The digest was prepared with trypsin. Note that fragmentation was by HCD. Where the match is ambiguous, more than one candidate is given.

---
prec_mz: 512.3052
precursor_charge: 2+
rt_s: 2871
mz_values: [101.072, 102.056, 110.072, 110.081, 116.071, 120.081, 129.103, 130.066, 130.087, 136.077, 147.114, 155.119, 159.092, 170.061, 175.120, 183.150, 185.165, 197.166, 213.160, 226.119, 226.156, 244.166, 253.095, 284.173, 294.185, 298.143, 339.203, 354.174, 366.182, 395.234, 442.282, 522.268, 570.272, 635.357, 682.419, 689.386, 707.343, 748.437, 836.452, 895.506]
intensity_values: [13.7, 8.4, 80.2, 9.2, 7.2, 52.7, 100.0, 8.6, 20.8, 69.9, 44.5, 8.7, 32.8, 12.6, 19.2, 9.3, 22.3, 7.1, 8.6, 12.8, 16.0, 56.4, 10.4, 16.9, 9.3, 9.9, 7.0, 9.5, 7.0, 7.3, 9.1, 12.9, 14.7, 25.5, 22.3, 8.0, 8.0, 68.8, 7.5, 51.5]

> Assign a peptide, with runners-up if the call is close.
* KFLIEAFR - 99%

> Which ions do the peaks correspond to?
175.12	y(1)
522.27	y(4)
635.36	y(5)
748.44	y(6)
895.51	y(7)
102.06	immonium E
120.08	immonium F

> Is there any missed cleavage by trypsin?
1, namely after K1.